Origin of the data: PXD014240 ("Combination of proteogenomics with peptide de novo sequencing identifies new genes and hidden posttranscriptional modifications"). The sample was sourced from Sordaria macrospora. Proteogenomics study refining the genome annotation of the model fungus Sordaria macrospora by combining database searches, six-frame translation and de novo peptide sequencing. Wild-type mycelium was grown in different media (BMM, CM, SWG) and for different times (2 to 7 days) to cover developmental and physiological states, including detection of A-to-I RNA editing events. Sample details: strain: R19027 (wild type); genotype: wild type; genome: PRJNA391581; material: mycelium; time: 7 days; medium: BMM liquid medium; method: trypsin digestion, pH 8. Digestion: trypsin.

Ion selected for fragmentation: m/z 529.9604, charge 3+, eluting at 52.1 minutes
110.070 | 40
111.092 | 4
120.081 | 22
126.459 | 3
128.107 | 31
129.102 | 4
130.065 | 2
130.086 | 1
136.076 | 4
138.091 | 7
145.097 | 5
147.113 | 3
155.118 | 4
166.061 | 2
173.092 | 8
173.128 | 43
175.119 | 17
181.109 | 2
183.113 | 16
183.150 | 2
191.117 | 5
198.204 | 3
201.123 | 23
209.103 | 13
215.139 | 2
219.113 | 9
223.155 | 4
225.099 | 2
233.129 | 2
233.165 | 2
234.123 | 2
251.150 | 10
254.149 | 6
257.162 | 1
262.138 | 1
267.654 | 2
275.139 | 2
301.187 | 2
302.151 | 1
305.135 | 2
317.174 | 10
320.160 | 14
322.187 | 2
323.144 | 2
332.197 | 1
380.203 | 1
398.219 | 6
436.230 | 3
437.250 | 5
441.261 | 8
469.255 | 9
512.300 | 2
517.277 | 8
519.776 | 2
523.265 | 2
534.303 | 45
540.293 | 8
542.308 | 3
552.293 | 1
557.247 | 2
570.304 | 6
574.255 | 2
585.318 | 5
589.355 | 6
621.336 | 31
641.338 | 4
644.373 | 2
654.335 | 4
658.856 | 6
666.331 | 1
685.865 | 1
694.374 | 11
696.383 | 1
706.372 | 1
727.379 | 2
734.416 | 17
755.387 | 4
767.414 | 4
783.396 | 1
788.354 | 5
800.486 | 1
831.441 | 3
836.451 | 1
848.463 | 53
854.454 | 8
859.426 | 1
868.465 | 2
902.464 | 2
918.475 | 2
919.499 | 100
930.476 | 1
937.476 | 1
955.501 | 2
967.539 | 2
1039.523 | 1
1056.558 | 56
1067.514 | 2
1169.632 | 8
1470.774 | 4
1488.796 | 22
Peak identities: 175.12 y1 | 437.25 y3 | 534.30 y4 | 267.65 y4^2 | 621.34 y5 | 734.42 y6 | 848.46 y7 | 919.50 y8 | 1056.56 y9 | 1169.63 y10 | 585.32 y10^2 | 658.86 y11^2 | 694.37 y12^2 | 1488.80 y13 | 201.12 b2 | 854.45 b8 | 967.54 b9 | 257.16 y2-NH3 | 517.28 y4-NH3 | 831.44 y7-NH3 | 902.46 y8-NH3 | 1039.52 y9-NH3 | 519.78 y9-H2O^2 | 685.87 y12-NH3^2 | 1470.77 y13-H2O | 183.11 b2-H2O | 254.15 b3-H2O | 836.45 b8-H2O | 173.13 a2 | 145.10 internal TA-CO | 173.09 internal TA | 181.11 internal HA-CO | 191.12 internal AF-CO | 209.10 internal HA | 219.11 internal AF | 223.16 internal LH-CO | 251.15 internal LH | 302.15 internal TAF-H2O | 320.16 internal TAF | 322.19 internal LHA | 323.14 internal HAN | 332.20 internal AFL | 398.22 internal FLH | 436.23 internal LHAN | 469.26 internal AFLH | 110.07 Imm-H | 120.08 Imm-F | 136.08 Imm-Y
Suggested sequence: VTAFLHANLSPYVR, 99%
Elemental formula: C74H114N20O19 | Monoisotopic mass: 1586.8569 Da | Matched intensity: 79% | Backbone bonds with an ion: 12 of 13 | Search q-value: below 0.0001 | Protein: Uncharacterized protein (SMACR_03447, A0A8S8ZQ79) | Location: 45-58